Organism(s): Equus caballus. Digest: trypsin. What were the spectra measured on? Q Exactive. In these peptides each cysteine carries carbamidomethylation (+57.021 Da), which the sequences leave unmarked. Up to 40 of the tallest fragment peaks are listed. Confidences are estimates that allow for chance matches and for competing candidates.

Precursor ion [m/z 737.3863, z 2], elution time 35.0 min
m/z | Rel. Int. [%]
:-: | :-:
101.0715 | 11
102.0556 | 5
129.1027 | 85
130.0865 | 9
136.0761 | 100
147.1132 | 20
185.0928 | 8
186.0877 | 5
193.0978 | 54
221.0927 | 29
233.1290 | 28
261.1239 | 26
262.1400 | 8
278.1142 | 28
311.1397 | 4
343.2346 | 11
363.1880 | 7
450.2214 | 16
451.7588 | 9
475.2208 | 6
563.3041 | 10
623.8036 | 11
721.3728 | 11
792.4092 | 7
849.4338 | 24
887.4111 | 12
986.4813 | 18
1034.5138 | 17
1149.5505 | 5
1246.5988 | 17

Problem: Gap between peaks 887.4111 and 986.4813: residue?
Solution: The gap amounts to 99.0702; the matching residue is valine (V) at residue mass 99.0684.

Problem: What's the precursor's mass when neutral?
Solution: 1472.758 Da = 2 × (m/z − 1.00728).

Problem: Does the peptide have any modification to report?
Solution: No reportable modification.

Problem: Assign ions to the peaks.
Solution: 147.1132 (y_1+ +K), 343.2346 (y_3+ +PV), 887.4111 (y_8+), 986.4813 (y_9+ +V), 1149.5505 (y_10+ +Y), 1246.5988 (y_11+ +P), 623.8036 (y_11++), 129.1027 (y_1-H2O+), 130.0865 (y_1-NH3+), 475.2208 (int(PYVD)), 102.0556 (imm(E)), 136.0761 (imm(Y))

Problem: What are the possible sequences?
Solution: KVPYVDEEGNPVK (firm, 99%)

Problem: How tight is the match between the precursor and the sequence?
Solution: Theoretical m/z 737.3828; mass error +4.7 ppm.